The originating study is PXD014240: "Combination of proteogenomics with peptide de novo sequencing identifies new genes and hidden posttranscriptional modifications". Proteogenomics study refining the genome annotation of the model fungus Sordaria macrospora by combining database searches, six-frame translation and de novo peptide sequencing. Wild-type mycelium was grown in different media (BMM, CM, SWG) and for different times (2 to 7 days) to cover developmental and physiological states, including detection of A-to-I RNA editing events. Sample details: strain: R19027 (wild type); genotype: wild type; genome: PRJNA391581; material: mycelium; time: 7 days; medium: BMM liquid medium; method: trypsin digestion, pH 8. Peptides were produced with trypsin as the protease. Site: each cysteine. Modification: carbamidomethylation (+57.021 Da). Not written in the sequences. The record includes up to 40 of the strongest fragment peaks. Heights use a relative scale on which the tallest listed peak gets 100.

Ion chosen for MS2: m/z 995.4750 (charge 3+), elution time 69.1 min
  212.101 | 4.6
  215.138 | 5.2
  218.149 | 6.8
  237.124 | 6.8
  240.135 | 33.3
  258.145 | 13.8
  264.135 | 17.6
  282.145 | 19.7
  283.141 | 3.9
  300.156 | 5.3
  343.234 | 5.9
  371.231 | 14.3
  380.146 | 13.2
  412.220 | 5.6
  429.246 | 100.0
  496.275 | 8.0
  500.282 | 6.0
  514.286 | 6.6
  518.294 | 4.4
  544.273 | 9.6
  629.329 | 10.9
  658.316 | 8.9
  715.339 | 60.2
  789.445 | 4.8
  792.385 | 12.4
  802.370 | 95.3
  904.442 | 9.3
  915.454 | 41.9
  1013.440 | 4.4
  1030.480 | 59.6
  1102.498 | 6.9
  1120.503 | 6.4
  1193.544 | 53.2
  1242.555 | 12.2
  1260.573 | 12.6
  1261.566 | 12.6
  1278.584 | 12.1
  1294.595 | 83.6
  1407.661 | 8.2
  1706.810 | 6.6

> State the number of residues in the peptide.
The peptide has 28 residues.

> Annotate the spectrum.
* 218.149 = y2 +AK
* 429.246 = y4 +PN
* 544.273 = y5 +D
* 658.316 = y6 +N
* 715.339 = y7 +G
* 802.370 = y8 +S
* 915.454 = y9 +I
* 1030.480 = y10 +D
* 1193.544 = y11 +Y
* 1294.595 = y12 +T
* 1706.810 = y16
* 258.145 = b3 +GTV
* 371.231 = b4 +I
* 518.294 = b5 +F
* 904.442 = b8 +EQE
* 1278.584 = b12
* 412.220 = y4-NH3
* 240.135 = b3-H2O
* 500.282 = b5-H2O
* 629.329 = b6-H2O
* 1102.498 = b10-H2O
* 1260.573 = b12-H2O
* 1261.566 = b12-NH3
* 343.234 = a4
* 212.101 = int PN
* 215.138 = int TI
* 282.145 = int PTT-H2O
* 283.141 = int PNA
* 300.156 = int PTT
* 380.146 = int TYD
* 514.286 = int PTTIT

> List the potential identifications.
GTVIFEQESESAPTTITYDISGNDPNAK
Match confidence: confident

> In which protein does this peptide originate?
Superoxide dismutase [Cu-Zn] (SMACR_05035, A0A8S9A5J0), residues 16 to 43.

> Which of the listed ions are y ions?
y2, y4, y5, y6, y7, y8, y9, y10, y11, y12 and y16.

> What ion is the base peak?
Ion y4 is the peak at m/z 429.246: the last 4 residues (PNAK), charge 1+.

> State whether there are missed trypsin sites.
No missed sites.